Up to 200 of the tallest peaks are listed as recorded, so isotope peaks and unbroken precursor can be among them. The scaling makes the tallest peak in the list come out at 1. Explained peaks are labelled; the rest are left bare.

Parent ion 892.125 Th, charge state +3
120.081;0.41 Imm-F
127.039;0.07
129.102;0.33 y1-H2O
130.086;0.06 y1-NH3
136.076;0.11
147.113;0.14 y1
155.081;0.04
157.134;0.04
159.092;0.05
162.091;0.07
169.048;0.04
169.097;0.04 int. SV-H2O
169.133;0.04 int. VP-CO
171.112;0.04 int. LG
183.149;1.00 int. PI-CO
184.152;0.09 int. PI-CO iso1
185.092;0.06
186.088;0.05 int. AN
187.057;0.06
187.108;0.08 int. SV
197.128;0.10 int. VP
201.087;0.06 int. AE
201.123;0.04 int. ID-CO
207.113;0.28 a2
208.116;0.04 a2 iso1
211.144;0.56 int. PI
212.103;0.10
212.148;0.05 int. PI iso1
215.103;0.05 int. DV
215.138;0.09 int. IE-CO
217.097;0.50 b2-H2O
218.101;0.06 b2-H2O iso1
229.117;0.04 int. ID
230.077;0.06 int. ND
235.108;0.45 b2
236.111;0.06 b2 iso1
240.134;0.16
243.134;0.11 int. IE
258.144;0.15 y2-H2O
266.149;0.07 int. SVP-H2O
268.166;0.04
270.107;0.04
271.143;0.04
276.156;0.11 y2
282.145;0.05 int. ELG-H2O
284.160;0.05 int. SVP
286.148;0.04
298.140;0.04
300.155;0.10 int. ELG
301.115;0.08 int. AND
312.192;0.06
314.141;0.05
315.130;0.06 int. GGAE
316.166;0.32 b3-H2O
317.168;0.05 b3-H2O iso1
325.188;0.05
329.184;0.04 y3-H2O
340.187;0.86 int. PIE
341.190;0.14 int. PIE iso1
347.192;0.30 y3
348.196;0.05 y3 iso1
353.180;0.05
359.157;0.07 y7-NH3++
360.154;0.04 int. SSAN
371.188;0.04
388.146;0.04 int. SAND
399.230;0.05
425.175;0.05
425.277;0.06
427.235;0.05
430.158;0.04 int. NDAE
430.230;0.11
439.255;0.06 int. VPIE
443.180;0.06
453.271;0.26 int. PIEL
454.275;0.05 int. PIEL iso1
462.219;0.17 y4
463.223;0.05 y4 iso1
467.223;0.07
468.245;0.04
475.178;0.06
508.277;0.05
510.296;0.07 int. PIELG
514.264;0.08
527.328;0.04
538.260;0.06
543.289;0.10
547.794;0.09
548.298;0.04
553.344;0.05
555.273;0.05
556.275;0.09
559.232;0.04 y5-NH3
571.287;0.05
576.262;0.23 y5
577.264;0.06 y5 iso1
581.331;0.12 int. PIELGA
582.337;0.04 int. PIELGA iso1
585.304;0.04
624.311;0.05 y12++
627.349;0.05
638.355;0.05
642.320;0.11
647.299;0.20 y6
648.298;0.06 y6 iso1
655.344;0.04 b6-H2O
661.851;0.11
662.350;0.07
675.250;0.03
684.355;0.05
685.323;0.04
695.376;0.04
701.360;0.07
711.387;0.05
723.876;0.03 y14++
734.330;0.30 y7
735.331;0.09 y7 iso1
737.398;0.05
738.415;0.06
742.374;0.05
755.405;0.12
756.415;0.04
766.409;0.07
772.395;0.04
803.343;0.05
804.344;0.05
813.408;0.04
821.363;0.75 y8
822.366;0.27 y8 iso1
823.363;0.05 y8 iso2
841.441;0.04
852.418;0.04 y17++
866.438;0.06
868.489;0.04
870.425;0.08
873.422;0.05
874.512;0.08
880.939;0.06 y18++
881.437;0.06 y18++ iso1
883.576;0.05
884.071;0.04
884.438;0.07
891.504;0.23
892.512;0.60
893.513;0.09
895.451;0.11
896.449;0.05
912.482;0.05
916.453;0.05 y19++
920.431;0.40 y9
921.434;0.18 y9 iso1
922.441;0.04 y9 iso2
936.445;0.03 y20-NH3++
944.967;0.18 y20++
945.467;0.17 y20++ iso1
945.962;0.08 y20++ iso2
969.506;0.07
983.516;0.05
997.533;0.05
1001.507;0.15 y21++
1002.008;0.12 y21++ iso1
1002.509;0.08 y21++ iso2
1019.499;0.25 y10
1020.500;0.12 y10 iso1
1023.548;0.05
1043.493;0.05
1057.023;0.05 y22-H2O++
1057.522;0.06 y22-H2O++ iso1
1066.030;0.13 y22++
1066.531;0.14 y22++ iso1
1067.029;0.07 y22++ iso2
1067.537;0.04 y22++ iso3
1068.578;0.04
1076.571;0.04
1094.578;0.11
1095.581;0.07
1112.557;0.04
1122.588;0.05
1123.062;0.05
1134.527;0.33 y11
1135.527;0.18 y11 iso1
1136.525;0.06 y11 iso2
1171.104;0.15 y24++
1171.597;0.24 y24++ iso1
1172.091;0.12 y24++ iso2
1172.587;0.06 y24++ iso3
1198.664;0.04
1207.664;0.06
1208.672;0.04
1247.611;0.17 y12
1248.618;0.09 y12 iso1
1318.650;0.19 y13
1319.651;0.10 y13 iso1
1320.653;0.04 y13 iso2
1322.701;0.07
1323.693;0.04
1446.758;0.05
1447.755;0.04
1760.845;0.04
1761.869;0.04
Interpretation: FSVPIELGAGGAEKAIDVVSSANDAEK
Probability correct: 99%
Explained intensity: 69%
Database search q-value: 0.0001
From protein: Malate dehydrogenase (AA0117_g4160, A0A177DKQ6)
Location: 277-303
Neutral mass: 2673.353 Da
Specificity: one end was not made by the enzyme

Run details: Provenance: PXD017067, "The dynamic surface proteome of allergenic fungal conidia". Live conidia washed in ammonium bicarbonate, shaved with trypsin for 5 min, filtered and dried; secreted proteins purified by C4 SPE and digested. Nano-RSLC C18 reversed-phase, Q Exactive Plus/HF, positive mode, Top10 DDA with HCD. Digest: trypsin.